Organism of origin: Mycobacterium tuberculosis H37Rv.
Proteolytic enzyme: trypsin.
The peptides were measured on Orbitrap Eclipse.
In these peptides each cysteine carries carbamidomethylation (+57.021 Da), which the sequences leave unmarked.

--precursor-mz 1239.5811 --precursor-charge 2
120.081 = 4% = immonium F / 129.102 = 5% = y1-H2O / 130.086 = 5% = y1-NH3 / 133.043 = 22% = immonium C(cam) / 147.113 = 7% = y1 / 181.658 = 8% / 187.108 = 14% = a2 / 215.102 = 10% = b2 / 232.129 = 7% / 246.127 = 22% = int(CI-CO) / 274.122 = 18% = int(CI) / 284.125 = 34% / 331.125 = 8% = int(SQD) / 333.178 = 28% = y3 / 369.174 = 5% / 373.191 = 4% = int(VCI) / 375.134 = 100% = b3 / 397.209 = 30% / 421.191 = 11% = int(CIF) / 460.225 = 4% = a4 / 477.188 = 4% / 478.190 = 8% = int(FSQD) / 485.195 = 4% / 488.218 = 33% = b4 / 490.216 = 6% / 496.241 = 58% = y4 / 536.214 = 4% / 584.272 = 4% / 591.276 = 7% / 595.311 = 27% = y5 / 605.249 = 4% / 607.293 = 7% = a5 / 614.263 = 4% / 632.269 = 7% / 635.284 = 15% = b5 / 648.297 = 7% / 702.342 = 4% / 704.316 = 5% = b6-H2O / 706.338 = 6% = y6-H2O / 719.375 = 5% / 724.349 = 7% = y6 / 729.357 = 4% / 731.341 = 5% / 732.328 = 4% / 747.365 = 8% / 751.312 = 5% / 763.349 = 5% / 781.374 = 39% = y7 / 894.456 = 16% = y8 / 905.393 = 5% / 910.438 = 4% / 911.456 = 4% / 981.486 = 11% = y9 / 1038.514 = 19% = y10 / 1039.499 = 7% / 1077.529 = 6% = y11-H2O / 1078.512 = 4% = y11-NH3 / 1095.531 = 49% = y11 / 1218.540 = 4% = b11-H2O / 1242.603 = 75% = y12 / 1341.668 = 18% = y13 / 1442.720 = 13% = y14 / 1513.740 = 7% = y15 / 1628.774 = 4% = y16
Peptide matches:
* DVCIFSQDATVFGGSLGEVYGEK, confident, 99%
Mods: only the fixed ones; Molecular formula: C109H164N26O38S; Theoretical neutral mass: 2477.1421 Da; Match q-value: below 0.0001; Taxon: Mycobacterium tuberculosis